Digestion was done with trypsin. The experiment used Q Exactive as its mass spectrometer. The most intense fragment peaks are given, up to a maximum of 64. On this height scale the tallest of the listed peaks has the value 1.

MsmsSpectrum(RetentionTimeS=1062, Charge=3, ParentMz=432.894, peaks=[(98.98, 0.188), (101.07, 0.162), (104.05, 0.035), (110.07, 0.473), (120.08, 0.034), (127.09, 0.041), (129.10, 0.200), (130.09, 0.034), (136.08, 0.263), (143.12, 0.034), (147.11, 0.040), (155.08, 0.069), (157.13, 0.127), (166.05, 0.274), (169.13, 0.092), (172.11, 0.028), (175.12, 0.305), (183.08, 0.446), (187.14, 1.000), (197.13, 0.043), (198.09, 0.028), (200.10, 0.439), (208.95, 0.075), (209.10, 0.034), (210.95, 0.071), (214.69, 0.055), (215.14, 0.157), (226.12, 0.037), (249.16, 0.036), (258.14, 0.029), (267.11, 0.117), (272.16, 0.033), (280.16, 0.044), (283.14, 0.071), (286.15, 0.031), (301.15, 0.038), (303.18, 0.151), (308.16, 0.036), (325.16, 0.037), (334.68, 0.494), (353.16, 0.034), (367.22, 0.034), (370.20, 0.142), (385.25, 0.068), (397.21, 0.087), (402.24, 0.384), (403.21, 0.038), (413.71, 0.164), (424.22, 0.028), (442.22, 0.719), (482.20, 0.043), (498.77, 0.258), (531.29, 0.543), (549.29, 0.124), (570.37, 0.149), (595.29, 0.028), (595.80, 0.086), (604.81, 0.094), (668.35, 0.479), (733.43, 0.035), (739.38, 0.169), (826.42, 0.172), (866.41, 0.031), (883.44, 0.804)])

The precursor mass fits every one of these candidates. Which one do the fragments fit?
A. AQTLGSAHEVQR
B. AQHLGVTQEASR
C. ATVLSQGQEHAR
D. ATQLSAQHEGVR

The answer is A, AQTLGSAHEVQR. In terms of matched b and y ions, the counts are 16 for A, 4 for B, 2 for C and 5 for D.

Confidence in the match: almost certain, 99%
Annotation:
101.07,Q immonium
110.07,H immonium
172.11,a2
175.12,y1
183.08,b2-NH3
187.14,TL-CO internal
197.13,TL-H2O internal
200.10,b2
209.10,AH internal
215.14,TL internal
258.14,LGS internal
272.16,TLG internal
283.14,b3-H2O
286.15,y2-NH3
301.15,b3
303.18,y2
334.68,y5++
353.16,GSAH internal
370.20,y6++
397.21,b4-NH3
402.24,y3
413.71,y7++
442.22,y8++
498.77,y9++
531.29,y4
549.29,y10++
604.81,y11-NH3++
668.35,y5
739.38,y6
826.42,y7
866.41,y8-NH3
883.44,y8